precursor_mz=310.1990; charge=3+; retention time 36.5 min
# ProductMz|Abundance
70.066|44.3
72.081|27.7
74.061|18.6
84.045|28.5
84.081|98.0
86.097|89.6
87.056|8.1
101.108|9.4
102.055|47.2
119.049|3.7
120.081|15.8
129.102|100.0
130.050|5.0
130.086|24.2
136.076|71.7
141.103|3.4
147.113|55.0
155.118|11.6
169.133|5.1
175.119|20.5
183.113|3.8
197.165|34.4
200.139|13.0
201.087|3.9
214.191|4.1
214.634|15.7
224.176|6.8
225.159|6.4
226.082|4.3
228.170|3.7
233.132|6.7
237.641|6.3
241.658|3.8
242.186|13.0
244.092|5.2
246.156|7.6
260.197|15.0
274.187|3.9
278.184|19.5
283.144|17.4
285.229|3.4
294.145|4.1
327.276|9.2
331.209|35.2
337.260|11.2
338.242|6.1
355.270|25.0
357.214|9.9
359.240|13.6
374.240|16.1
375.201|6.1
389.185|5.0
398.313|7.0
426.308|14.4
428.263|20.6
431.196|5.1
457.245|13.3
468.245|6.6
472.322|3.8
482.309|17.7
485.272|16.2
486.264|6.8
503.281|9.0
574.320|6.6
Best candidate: KILAENLK [high]
PTMs: none | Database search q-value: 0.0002 | Order taken from the database: K1-I2
Assignments: 74.061 y1++; 84.045 Imm-E-H2O; 84.081 Imm-K-NH3; 86.097 Imm-L/I; 87.056 Imm-N; 101.108 a1+; 102.055 Imm-E; 129.102 y1-H2O+; 130.086 y1-NH3+; 147.113 y1+; 169.133 b3-H2O++; 214.191 a2+; 224.176 b2-H2O+; 225.159 b2-NH3+; 242.186 b2+; 260.197 y2+; 327.276 a3+; 337.260 b3-H2O+; 338.242 b3-NH3+; 355.270 b3+; 357.214 y3-NH3+; 374.240 y3+; 398.313 a4+; 426.308 b4+; 485.272 y4-H2O+; 503.281 y4+; 574.320 y5+

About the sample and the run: In terms of species, the sample is from Segatella baroniae B14. Sample conditions: strain: B14; material: cells; medium: M2-B. Peptides were generated by digestion with trypsin. MS2 spectra: HCD, acquired on Q Exactive HF.